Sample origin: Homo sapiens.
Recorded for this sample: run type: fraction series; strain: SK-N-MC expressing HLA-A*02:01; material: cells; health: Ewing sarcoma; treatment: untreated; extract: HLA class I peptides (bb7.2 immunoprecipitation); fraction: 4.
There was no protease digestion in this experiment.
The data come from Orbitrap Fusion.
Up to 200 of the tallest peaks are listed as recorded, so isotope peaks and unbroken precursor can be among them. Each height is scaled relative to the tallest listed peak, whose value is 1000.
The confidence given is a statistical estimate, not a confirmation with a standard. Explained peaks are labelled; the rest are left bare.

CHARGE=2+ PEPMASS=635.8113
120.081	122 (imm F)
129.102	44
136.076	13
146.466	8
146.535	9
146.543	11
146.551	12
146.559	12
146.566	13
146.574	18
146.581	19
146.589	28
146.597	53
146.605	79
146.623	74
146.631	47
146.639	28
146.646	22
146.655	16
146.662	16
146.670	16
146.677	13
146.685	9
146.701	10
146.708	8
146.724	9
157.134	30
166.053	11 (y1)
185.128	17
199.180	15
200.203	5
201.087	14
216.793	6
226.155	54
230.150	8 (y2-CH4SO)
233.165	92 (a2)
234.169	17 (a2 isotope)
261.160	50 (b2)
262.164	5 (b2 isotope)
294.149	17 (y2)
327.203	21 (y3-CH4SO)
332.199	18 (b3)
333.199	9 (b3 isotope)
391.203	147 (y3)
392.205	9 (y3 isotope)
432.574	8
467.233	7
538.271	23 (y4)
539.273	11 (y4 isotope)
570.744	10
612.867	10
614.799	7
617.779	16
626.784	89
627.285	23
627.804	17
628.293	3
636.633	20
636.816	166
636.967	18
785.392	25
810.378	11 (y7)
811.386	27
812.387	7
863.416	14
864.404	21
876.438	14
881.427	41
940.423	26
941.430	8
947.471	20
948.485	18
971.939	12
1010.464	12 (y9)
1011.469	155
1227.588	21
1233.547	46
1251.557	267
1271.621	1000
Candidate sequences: {"FLAENSAFPKM(ox)": 0.99}
PTMs: oxidation on M11 | Theoretical neutral mass: 1269.6064 Da | Mass error: +1.3 ppm | Intensity explained: 17% | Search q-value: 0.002 | Source protein: Ligand-dependent corepressor (LCOR, Q96JN0) | Species: Homo sapiens | Neutral mass: 1269.608 Da | Residues the ladder does not order: F1-L2, N5-A7